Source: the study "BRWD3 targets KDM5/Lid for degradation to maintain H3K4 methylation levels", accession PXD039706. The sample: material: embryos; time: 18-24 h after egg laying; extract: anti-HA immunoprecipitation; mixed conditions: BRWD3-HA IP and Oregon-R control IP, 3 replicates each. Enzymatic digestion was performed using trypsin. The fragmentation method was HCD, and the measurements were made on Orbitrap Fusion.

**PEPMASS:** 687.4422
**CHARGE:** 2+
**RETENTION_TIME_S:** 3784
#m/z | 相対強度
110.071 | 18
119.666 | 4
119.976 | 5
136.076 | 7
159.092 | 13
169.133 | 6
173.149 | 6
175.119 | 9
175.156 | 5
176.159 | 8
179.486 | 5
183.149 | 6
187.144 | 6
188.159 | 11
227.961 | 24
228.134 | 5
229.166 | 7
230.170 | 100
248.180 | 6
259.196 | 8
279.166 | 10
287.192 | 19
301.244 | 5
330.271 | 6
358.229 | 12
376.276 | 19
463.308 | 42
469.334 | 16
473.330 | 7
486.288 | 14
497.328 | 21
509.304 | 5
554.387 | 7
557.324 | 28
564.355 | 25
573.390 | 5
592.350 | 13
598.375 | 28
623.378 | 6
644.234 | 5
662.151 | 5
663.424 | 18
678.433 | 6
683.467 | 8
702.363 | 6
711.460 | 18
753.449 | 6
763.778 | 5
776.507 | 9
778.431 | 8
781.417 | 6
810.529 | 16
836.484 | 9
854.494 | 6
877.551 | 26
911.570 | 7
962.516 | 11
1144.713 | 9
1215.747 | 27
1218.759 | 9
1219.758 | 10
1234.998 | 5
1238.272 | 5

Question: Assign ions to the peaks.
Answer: {"intact tag": 230.170, "a1": 259.196, "b1": 287.192, "y1": 376.276, "y2": 463.308, "a3": 469.334, "b3": 497.328, "y3": 564.355, "b4": 598.375, "y4": 663.424, "parent-H2O++": 678.433, "a5": 683.467, "b5": 711.460, "y5": 776.507, "b6": 810.529, "y6": 877.551, "b7": 911.570}

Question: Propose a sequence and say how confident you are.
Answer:
#1 [TMT6plex]-GPITIVTSK[TMT6plex] 99%

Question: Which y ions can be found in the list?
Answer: y1, y2, y3, y4, y5 and y6.

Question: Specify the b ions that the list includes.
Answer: b1, b3, b4, b5, b6 and b7.

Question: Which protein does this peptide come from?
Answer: LD38375p (Dmel\CG7728, Q9VVC9), residues 121 to 129.